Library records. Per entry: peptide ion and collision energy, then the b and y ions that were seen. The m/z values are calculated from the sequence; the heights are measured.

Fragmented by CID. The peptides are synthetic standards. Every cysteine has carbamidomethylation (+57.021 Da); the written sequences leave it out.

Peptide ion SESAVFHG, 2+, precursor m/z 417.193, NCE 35
213.098=0.01(y2) 217.082=0.53(b2) 304.114=0.08(b3) 309.156=0.02(y6++)
360.167=0.14(y3) 373.677=0.02(y7++) 375.151=0.05(b4) 379.677=0.07(b7++)
459.235=0.13(y4) 474.219=0.05(b5) 530.272=0.09(y5) 617.304=1.00(y6)

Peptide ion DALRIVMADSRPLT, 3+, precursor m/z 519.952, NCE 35
187.071=0.06(b2) 285.174=0.03(b5++) 287.171=0.02(y5++) 300.155=0.02(b3)
330.202=0.16(y3) 334.708=0.31(b6++) 344.685=0.09(y6++) 380.203=0.23(y7++)
400.228=0.60(b7++) 435.747=0.60(b8++) 445.724=0.40(y8++) 456.257=0.07(b4)
486.303=0.12(y4) 493.260=0.39(b9++) 495.258=0.06(y9++) 536.776=0.13(b10++)
551.800=0.03(y10++) 569.341=0.16(b5) 573.336=0.33(y5) 614.827=0.71(b11++)
629.850=0.10(y11++) 663.353=0.03(b12++) 668.409=0.50(b6) 686.392=0.42(y12++)
688.362=0.58(y6) 719.895=1.00(b13++) 721.911=0.04(y13++) 759.400=0.33(y7)
799.449=0.28(b7) 870.487=0.05(b8) 890.440=0.23(y8)

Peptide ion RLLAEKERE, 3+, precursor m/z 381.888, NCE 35
148.060=0.02(y1) 270.192=0.16(b2) 281.153=0.36(y4++) 304.162=0.31(y2)
345.674=0.07(y5++) 356.229=0.11(b6++) 420.751=0.09(b7++) 433.204=1.00(y3)
437.735=0.05(y7++) 454.314=0.73(b4) 494.277=0.04(y8++) 498.801=0.11(b8++)
561.299=0.45(y4) 583.356=0.65(b5) 690.342=0.09(y5) 761.379=0.04(y6)

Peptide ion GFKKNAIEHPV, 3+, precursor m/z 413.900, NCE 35
205.097=0.04(b2) 215.139=0.45(y2) 288.169=0.03(b5++) 297.666=0.01(y5++)
323.687=0.02(b6++) 333.192=0.02(b3) 352.198=0.02(y3) 380.229=0.05(b7++)
454.253=0.03(y8++) 461.287=0.02(b4) 481.241=0.15(y4) 513.280=1.00(b9++)
518.301=0.20(y9++) 561.806=0.05(b10++) 575.330=0.02(b5) 594.325=0.06(y5)
646.367=0.01(b6) 665.362=0.03(y6)